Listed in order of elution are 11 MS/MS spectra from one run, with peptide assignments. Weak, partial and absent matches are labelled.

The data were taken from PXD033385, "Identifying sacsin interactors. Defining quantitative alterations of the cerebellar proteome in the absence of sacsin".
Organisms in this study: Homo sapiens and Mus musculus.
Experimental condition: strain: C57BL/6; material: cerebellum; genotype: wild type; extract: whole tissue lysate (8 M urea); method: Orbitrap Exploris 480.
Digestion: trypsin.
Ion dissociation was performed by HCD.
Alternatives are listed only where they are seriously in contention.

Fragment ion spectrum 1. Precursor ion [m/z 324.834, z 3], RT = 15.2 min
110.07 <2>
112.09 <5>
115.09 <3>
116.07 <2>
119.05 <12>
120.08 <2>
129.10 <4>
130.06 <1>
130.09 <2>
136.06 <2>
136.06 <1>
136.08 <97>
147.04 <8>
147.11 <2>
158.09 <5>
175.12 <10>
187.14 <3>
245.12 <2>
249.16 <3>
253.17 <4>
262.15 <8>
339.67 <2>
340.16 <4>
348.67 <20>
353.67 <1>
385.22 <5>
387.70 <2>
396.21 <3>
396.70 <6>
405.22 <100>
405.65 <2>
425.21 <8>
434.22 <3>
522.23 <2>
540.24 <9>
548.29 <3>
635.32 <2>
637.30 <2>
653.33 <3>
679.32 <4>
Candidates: {"YLRDYSR": "99%"}
Annotated peaks:
112.09 → immonium R-17
136.08 → immonium Y
158.09 → y1-17
175.12 → y1
245.12 → y2-17
249.16 → a2
262.15 → y2
339.67 → y5-18^2+
340.16 → y5-17^2+
348.67 → y5^2+
385.22 → LRD internal
396.21 → y6-18^2+
396.70 → y6-17^2+
405.22 → y6^2+
425.21 → y3
522.23 → y4-18
540.24 → y4
679.32 → y5-17

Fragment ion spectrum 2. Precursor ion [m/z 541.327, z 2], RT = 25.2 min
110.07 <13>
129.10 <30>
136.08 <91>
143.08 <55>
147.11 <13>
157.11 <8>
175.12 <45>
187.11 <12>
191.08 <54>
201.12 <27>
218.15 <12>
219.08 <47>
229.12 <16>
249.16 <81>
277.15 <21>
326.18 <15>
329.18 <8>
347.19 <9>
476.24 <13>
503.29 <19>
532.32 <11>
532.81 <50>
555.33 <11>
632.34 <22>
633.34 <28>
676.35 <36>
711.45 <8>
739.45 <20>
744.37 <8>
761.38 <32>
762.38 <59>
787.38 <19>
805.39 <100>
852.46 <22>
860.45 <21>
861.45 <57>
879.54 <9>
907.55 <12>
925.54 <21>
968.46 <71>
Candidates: {"RSATLPLPAR": "90%"}
Annotated peaks:
157.11 → y1-18
175.12 → y1
326.18 → y3-17
532.32 → parent-18^2+
532.81 → parent-17^2+
711.45 → a7
739.45 → b7
879.54 → a9
907.55 → b9
925.54 → y9
Probably co-isolated: SMVEEGTGLR, charge 2, m/z 539.76; its peaks: b2 219.08, y5 503.29, y6 632.34, y7 761.38, y8 860.45

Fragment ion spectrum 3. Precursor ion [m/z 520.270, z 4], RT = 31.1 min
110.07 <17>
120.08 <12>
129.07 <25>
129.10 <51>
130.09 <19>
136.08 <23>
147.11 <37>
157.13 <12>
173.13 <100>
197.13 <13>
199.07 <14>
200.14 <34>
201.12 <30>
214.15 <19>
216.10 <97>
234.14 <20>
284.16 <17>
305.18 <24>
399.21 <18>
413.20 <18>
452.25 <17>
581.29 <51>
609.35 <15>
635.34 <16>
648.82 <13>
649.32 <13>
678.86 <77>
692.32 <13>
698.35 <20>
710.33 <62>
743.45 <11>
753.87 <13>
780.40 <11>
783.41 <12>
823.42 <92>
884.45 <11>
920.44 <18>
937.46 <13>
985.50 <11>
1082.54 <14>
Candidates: {"QLLAEQVSSHTTSSPLHSR": "90%"}
Annotated peaks:
110.07 → immonium H
214.15 → a2
305.18 → y5^2+
399.21 → y3
609.35 → y5
648.82 → y12^2+
649.32 → y12^2+ isotope
698.35 → y13^2+
753.87 → y14-17^2+
783.41 → y7
884.45 → y8
985.50 → y9
Probably co-isolated: TNLEEFASK, charge 2, m/z 519.76; its peaks: y1 147.11, b2 216.10, y2 234.14, y5 581.29, y6 710.33, y7 823.42, y8 937.46

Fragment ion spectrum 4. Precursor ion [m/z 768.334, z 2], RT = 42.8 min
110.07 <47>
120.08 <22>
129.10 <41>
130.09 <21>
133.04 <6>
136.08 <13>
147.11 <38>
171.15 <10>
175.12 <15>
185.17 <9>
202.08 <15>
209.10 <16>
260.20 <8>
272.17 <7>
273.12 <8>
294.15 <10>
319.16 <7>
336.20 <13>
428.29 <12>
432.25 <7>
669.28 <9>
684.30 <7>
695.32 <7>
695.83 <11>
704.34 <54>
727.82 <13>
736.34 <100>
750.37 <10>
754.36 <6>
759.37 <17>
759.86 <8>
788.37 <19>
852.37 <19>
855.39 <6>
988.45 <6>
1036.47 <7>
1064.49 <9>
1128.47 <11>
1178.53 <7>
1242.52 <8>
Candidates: {"RM[Oxidation]AGSAFDFENM[Oxidation]K": "90%"}
Annotated peaks:
120.08 → immonium F
129.10 → y1-18
130.09 → y1-17
147.11 → y1
294.15 → y2
684.30 → y5
736.34 → parent-64^2+
788.37 → b8-64
852.37 → b8
1064.49 → b10-64
1128.47 → b10
1178.53 → b11-64
1242.52 → b11

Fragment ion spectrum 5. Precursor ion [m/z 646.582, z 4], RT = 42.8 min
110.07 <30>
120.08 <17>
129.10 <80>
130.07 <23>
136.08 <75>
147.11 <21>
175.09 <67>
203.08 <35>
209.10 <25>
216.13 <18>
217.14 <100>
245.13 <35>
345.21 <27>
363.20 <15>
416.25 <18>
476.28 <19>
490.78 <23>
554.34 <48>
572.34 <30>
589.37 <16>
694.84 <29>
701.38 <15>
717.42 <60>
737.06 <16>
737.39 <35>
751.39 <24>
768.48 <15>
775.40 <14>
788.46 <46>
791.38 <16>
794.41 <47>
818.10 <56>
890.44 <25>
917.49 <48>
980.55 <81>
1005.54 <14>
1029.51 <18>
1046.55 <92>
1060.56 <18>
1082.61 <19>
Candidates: {"MAGDSLYSRFPYSKPDTLPGPRK": "90%"}
Annotated peaks:
120.08 → immonium F
129.10 → y1-18
136.08 → immonium Y
147.11 → y1
175.09 → a2
203.08 → b2
490.78 → y9^2+
554.34 → y5
737.06 → y19^3+
737.39 → y19^3+ isotope
768.48 → y7
775.40 → y20^3+
794.41 → y21^3+
818.10 → y22^3+
980.55 → y9

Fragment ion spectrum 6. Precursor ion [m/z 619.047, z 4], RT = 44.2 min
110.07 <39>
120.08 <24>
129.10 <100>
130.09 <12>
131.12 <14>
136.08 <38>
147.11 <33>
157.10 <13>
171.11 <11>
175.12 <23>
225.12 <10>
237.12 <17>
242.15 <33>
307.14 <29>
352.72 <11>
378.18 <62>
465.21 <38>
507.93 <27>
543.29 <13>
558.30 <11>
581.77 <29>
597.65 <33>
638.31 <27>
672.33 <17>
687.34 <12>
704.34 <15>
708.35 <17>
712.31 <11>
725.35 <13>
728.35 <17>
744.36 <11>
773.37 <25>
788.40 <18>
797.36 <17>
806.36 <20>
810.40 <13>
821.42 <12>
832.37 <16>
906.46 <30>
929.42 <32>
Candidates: {"ADHSQTQGSLHLPTAPC[Carbamidomethyl]NFTYK": "90%"}
Annotated peaks:
110.07 → immonium H
120.08 → immonium F
129.10 → y1-18
130.09 → y1-17
136.08 → immonium Y
147.11 → y1
465.21 → y7^2+
558.30 → y4
581.77 → b11^2+
638.31 → b12^2+
672.33 → y5
728.35 → b14-18^2+
832.37 → y6
929.42 → y7

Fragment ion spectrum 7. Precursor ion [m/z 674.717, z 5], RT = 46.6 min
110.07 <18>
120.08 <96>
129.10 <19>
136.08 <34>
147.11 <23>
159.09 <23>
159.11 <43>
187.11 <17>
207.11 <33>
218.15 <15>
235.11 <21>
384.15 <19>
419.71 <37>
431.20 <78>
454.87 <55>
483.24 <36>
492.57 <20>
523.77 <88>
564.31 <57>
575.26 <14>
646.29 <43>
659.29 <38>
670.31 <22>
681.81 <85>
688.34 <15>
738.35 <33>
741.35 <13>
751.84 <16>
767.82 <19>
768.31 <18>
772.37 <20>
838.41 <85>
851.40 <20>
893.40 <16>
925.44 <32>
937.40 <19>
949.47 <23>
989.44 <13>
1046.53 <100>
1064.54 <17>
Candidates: {"RAEMNGLAAQGRYEGSGDGGAAAQSLYIANHAY": "60%", "another sequence or form": "40%"}
Annotated peaks:
110.07 → immonium H
136.08 → immonium Y
235.11 → y2-18
575.26 → y5
659.29 → b6
688.34 → y6
772.37 → b7
851.40 → y7
989.44 → b20^2+

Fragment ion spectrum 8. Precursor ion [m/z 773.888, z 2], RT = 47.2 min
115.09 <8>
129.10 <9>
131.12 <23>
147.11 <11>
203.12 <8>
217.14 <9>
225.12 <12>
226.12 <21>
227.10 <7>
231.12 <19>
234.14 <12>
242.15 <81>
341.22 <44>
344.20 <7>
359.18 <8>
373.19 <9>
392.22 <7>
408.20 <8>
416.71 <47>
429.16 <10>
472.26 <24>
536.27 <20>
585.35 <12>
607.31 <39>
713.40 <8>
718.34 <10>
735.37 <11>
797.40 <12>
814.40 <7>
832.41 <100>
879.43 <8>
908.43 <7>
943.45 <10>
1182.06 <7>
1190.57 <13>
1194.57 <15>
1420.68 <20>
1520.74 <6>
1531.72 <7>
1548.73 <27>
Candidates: {"QLGASAMGRPEGSSAK": "60%", "another sequence or form": "40%"}
Annotated peaks:
129.10 → y1-18
147.11 → y1
225.12 → b2-17
242.15 → b2
392.22 → y4
814.40 → y8-17

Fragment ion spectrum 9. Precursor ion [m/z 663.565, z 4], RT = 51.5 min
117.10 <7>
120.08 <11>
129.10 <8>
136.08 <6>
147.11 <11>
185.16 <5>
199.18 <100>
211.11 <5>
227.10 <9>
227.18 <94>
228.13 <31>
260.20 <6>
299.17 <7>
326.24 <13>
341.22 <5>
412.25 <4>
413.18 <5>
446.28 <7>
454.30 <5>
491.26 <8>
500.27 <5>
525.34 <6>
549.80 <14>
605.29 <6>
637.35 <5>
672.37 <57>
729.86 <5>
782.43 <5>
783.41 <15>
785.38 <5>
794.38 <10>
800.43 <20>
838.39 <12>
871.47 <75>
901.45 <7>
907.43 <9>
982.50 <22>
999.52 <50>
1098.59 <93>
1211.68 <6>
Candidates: {"KPGM[Oxidation]FFNPEESELDLTYGNRYK": "85%", "another sequence or form": "15%"}
Annotated peaks:
120.08 → immonium F
129.10 → y1-18
136.08 → immonium Y
147.11 → y1
413.18 → b4-17
605.29 → y15^3+
637.35 → y5
729.86 → y12^2+
785.38 → y13-18^2+
794.38 → y13^2+
838.39 → b7
901.45 → y7
907.43 → y15^2+

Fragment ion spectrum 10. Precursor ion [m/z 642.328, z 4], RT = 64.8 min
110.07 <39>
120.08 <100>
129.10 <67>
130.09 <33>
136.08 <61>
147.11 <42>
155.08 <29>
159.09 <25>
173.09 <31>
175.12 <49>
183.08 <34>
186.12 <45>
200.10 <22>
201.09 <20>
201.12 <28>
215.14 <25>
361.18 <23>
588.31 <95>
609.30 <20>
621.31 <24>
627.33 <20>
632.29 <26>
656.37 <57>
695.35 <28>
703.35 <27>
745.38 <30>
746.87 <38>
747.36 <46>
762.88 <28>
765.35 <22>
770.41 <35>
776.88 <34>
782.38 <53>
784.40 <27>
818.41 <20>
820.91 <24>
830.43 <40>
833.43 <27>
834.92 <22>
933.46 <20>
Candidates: {"KNTIMFDDIGRNFLMNPQNGLK": "90%"}
Annotated peaks:
120.08 → immonium F
129.10 → y1-18
130.09 → y1-17
147.11 → y1
588.31 → b5
656.37 → y6
703.35 → b12^2+
770.41 → y7
776.88 → b13^2+
833.43 → b14^2+

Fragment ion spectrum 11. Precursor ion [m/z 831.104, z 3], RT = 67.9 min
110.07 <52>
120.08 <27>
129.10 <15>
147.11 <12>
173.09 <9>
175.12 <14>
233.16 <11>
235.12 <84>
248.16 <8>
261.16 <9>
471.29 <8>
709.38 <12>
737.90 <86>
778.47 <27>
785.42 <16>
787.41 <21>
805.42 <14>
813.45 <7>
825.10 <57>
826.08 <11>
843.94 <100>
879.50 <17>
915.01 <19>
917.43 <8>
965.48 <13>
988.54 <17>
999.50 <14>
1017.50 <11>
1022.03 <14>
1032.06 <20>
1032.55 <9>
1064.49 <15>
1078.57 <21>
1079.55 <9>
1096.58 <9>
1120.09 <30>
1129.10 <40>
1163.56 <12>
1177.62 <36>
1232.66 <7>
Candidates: {"HPTLLQDPDLRQFLESSELPR": "90%"}
Annotated peaks:
110.07 → immonium H
120.08 → immonium F
175.12 → y1
233.16 → FL-28 internal
235.12 → b2
261.16 → FL internal
737.90 → y12^2+
785.42 → y20^3+
787.41 → b7-18
805.42 → b7
825.10 → parent-18^3+
843.94 → y14^2+
965.48 → y16^2+
999.50 → b9-18
1017.50 → b9
1022.03 → y17^2+
1078.57 → y18^2+
1120.09 → y19-18^2+
1129.10 → y19^2+
1177.62 → y20^2+